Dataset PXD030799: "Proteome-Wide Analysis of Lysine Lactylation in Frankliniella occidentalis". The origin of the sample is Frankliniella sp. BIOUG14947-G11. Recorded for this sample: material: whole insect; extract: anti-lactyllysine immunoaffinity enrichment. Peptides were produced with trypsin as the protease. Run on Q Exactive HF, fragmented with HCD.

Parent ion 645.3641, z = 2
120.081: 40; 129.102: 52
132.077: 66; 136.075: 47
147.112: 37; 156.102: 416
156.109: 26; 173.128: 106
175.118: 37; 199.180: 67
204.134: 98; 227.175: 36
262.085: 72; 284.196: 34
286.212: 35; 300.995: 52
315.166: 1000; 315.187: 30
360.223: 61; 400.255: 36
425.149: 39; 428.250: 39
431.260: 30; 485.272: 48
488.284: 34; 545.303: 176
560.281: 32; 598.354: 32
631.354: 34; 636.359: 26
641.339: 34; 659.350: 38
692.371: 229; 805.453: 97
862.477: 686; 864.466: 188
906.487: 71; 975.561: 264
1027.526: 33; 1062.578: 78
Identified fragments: [(147.112, "y1"), (204.134, "y2"), (360.223, "y4"), (431.260, "y5"), (488.284, "y6"), (545.303, "y7"), (692.371, "y8"), (805.453, "y9"), (862.477, "y10"), (975.561, "y11"), (315.166, "b3"), (428.250, "b4"), (485.272, "b5"), (598.354, "b6"), (129.102, "y1-H2O"), (400.255, "a4"), (636.359, "prec-H2O²⁺"), (284.196, "IGL internal"), (120.081, "immonium F")]
Ranking:
1. GGK(+72.02)IGLFGGAGVGK 90%
Modified residues: lactylation on K3; Chemical formula: C58H96N16O17; Precursor mass error: -0.2 ppm; Intensity explained: 66%; Backbone bonds with an ion: 10 of 13; Residues the ladder does not order: G1-K3, G11-V12